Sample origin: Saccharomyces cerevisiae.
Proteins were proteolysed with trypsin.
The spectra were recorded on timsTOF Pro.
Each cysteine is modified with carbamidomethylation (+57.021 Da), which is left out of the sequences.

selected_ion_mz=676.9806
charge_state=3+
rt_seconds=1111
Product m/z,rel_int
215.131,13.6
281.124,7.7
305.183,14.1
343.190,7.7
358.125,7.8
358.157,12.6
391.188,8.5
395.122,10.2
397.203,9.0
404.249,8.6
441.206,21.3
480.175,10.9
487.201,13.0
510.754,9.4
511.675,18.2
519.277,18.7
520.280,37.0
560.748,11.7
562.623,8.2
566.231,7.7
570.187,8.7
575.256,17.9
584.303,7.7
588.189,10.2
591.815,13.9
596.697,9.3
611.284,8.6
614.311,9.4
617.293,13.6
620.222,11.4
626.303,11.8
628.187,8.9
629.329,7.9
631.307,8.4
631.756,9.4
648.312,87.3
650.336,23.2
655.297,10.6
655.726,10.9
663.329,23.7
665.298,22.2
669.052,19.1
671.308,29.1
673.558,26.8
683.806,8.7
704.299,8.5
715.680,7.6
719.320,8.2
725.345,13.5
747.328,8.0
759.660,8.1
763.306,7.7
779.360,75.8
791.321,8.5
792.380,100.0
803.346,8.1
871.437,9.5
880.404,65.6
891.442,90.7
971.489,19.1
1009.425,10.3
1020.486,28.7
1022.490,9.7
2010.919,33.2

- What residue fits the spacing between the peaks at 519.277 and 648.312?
  gap=129.035; residue=glutamate (E); residue mass=129.043

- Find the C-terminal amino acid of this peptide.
  Lysine, K.

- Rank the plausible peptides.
  #1 KLEYEEVEETMEDVTGK (very strong, 99%)

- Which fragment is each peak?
  792.38 = b6; 891.44 = b7; 648.31 = y6; 779.36 = y7; 880.40 = y8; 671.31 = prec-NH3(3+); 1020.49 = b8; 663.33 = b5; 519.28 = y5; 305.18 = y3; 487.20 = EEVE internal; 560.75 = y10-H2O(2+); 510.75 = b8(2+); 683.81 = y12(2+); 404.25 = y4; 747.33 = b12-NH3(2+)

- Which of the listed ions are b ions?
  b5, b6, b7 and b8.

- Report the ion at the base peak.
  At m/z 792.380 the ion is b6, which denotes the first 6 residues (KLEYEE), charge 1+.

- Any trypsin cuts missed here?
  1 in total, after K1.